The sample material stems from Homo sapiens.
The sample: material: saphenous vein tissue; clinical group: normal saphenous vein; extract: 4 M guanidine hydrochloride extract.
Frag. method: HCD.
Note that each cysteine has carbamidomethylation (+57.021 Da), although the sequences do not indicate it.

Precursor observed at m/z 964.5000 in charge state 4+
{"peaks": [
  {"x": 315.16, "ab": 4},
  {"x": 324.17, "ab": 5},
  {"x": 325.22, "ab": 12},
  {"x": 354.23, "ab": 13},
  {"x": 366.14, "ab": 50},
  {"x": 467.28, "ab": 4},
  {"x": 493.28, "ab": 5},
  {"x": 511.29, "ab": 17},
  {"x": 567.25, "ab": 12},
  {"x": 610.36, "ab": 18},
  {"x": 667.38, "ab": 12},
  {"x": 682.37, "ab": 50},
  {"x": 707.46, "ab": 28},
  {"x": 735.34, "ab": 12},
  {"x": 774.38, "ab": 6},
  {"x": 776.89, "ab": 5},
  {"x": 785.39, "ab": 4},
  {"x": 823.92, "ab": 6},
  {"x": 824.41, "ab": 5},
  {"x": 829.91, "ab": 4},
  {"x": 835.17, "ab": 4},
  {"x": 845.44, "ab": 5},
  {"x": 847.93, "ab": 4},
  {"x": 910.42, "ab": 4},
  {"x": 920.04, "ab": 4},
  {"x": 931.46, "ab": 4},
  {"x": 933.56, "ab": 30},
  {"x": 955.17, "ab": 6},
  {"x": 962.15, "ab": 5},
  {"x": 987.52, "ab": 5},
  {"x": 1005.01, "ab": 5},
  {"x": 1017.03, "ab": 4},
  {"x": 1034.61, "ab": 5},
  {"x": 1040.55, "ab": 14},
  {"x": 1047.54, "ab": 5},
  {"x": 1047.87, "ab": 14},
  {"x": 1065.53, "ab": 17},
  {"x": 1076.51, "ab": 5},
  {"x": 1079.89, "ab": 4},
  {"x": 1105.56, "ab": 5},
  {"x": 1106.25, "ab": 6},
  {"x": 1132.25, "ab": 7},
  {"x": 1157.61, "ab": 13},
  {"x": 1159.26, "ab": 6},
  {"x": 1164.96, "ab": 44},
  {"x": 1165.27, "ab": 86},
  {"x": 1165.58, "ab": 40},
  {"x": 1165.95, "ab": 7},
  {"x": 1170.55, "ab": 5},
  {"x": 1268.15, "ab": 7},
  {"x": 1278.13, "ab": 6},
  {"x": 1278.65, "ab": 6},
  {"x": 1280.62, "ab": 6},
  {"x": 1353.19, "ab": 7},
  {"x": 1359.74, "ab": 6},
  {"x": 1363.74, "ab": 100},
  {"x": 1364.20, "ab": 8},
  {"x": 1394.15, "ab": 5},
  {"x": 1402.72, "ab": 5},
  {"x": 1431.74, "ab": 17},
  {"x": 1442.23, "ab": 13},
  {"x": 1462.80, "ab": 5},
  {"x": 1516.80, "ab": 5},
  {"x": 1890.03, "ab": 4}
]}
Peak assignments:
y6	707.46
y6^2	354.23
y8	933.56
y8^2	467.28
y9	1034.61
y12	1363.74
y12^2	682.37
y13	1462.80
y25^2	1353.19
y26^2	1402.72
y28^3	987.52
y32^3	1105.56
y34^3	1157.61
y14-17	1516.80
int(SAVG)	315.16
int(PVSAVG)	511.29
Top candidate: (carb)-GQRVGPVSAVGVTAPKDEAETTQAVPTMTPEPPIKPR
ID confidence: 90%
PTMs: carbamylation on the N-terminus | Molecular formula: C166H276N48O55S | Theoretical neutral mass: 3853.9996 Da | Cleavages seen: 10 of 36 | Protein's organism: Homo sapiens | Neutral mass: 3853.971 Da